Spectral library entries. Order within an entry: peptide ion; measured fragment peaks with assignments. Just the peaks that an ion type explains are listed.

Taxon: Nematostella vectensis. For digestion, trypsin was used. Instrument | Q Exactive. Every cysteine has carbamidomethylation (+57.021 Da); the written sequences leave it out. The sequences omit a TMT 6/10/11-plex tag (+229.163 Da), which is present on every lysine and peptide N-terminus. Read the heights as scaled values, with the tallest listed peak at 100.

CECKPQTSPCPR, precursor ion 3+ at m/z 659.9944
#1 m/z 112.0868 (I=16) = imm R-NH3
#2 m/z 133.0425 (I=6) = imm C(cam)
#3 m/z 157.1075 (I=6) = y1-H2O
#4 m/z 175.1184 (I=26) = y1
#5 m/z 230.1693 (I=100) = cleaved tag
#6 m/z 255.1440 (I=57) = y2-NH3
#7 m/z 272.1708 (I=20) = y2
#8 m/z 362.2038 (I=12) = a1
#9 m/z 390.1995 (I=24) = b1
#10 m/z 415.1751 (I=4) = y3-NH3
#11 m/z 491.2468 (I=8) = a2
#12 m/z 512.2271 (I=11) = y4-NH3
#13 m/z 519.2371 (I=18) = b2
#14 m/z 529.2532 (I=28) = y4
#15 m/z 567.2936 (I=6) = b5(2+)
#16 m/z 616.2844 (I=19) = y5
#17 m/z 651.2791 (I=4) = a3
#18 m/z 679.2715 (I=8) = b3
#19 m/z 717.3337 (I=18) = y6
#20 m/z 845.3912 (I=7) = y7
#21 m/z 942.4413 (I=82) = y8
#22 m/z 1008.5340 (I=56) = a4
#23 m/z 1036.5282 (I=86) = b4
#24 m/z 1261.6388 (I=23) = b6
#25 m/z 1299.6965 (I=9) = y9
#26 m/z 1334.6886 (I=11) = a7
#27 m/z 1344.6744 (I=7) = b7-H2O
#28 m/z 1362.6846 (I=32) = b7
#29 m/z 1421.7225 (I=12) = a8
#30 m/z 1431.7048 (I=22) = b8-H2O
#31 m/z 1449.7181 (I=46) = b8
#32 m/z 1459.7272 (I=21) = y10
#33 m/z 1588.7684 (I=17) = y11
#34 m/z 1678.8058 (I=26) = a10
#35 m/z 1706.8005 (I=22) = b10
P(correct): 99%

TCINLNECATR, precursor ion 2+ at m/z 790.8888
#1 m/z 102.0550 (I=5) = imm E
#2 m/z 112.0868 (I=14) = imm R-NH3
#3 m/z 133.0426 (I=17) = imm C(cam)
#4 m/z 157.1078 (I=3) = y1-H2O
#5 m/z 158.0918 (I=19) = y1-NH3
#6 m/z 173.0914 (I=6) = int AT
#7 m/z 175.1183 (I=75) = y1
#8 m/z 226.0813 (I=3) = int NE-H2O
#9 m/z 228.1335 (I=7) = int IN
#10 m/z 230.1693 (I=100) = cleaved tag
#11 m/z 232.0741 (I=5) = int CA
#12 m/z 244.0918 (I=8) = int NE
#13 m/z 259.1390 (I=22) = y2-NH3
#14 m/z 276.1654 (I=11) = y2
#15 m/z 303.2214 (I=24) = a1
#16 m/z 330.1753 (I=8) = y3-NH3
#17 m/z 331.2163 (I=36) = b1
#18 m/z 333.1210 (I=4) = int CAT
#19 m/z 347.2021 (I=9) = y3
#20 m/z 357.1737 (I=3) = int LNE
#21 m/z 388.1637 (I=4) = int CIN
#22 m/z 404.1226 (I=5) = int NEC
#23 m/z 463.2521 (I=13) = a2
#24 m/z 490.2063 (I=9) = y4-NH3
#25 m/z 491.2468 (I=39) = b2
#26 m/z 507.2326 (I=41) = y4
#27 m/z 576.3351 (I=21) = a3
#28 m/z 604.3298 (I=27) = b3
#29 m/z 636.2755 (I=7) = y5
#30 m/z 690.3786 (I=5) = a4
#31 m/z 718.3722 (I=61) = b4
#32 m/z 733.2904 (I=9) = y6-NH3
#33 m/z 750.3163 (I=17) = y6
#34 m/z 803.4602 (I=9) = a5
#35 m/z 831.4558 (I=35) = b5
#36 m/z 863.4001 (I=17) = y7
#37 m/z 917.5009 (I=4) = a6
#38 m/z 945.4982 (I=25) = b6
#39 m/z 960.4169 (I=9) = y8-NH3
#40 m/z 977.4423 (I=36) = y8
#41 m/z 1046.5490 (I=10) = a7
#42 m/z 1056.5303 (I=4) = b7-H2O
#43 m/z 1074.5408 (I=32) = b7
#44 m/z 1090.5272 (I=20) = y9
#45 m/z 1206.5800 (I=8) = a8
#46 m/z 1233.5328 (I=4) = y10-NH3
#47 m/z 1234.5712 (I=12) = b8
#48 m/z 1250.5559 (I=42) = y10
#49 m/z 1305.6107 (I=9) = b9
P(correct): 99%

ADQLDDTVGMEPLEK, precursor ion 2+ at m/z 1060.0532
#1 m/z 230.1693 (I=100) = cleaved tag
#2 m/z 273.2113 (I=4) = a1
#3 m/z 301.2063 (I=15) = b1
#4 m/z 376.2741 (I=50) = y1
#5 m/z 388.2385 (I=7) = a2
#6 m/z 416.2326 (I=54) = b2
#7 m/z 487.3057 (I=4) = y2-H2O
#8 m/z 505.3167 (I=14) = y2
#9 m/z 516.2975 (I=8) = a3
#10 m/z 544.2909 (I=16) = b3
#11 m/z 629.3814 (I=6) = a4
#12 m/z 657.3740 (I=9) = b4
#13 m/z 715.4514 (I=48) = y4
#14 m/z 772.4019 (I=15) = b5
#15 m/z 844.4941 (I=7) = y5
#16 m/z 887.4293 (I=30) = b6
#17 m/z 988.4739 (I=11) = b7
#18 m/z 1032.5526 (I=15) = y7
#19 m/z 1087.5405 (I=6) = b8
#20 m/z 1144.5613 (I=11) = b9
#21 m/z 1232.6646 (I=5) = y9
#22 m/z 1275.6104 (I=9) = b10
#23 m/z 1347.6954 (I=7) = y10
#24 m/z 1404.6390 (I=11) = b11
P(correct): 99%